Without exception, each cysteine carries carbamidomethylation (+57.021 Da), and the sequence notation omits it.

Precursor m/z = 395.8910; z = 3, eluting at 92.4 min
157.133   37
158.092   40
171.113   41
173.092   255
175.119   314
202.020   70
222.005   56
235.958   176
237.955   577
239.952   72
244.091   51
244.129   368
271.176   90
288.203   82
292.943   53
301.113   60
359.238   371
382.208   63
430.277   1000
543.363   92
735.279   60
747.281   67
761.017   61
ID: TAAVGAGDIAALR, probability 99%
Mods: none
Formula: C50H88N16O17
Monoisotopic mass: 1184.6513 Da
Cleavages seen: 7 of 12
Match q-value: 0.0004
Measured neutral mass: 1184.651 Da
Ion assignments: y1-NH3 = 158.09, int. AV = 171.11, b2 = 173.09, y1 = 175.12, int. AGD = 244.09, b3 = 244.13, y2-NH3 = 271.18, y2 = 288.20, int. GAGD = 301.11, y3 = 359.24, b5-H2O = 382.21, y4 = 430.28, y5 = 543.36

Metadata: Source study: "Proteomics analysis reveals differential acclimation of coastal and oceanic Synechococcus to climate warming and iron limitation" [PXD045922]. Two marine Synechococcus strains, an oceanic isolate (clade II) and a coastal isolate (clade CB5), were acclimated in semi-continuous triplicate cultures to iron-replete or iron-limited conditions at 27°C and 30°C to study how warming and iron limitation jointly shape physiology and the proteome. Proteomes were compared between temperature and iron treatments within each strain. Sample details: organism: Synechococcus sp; material: cells; medium: Aquil synthetic seawater. Proteolytic enzyme: trypsin. Measured on Q Exactive.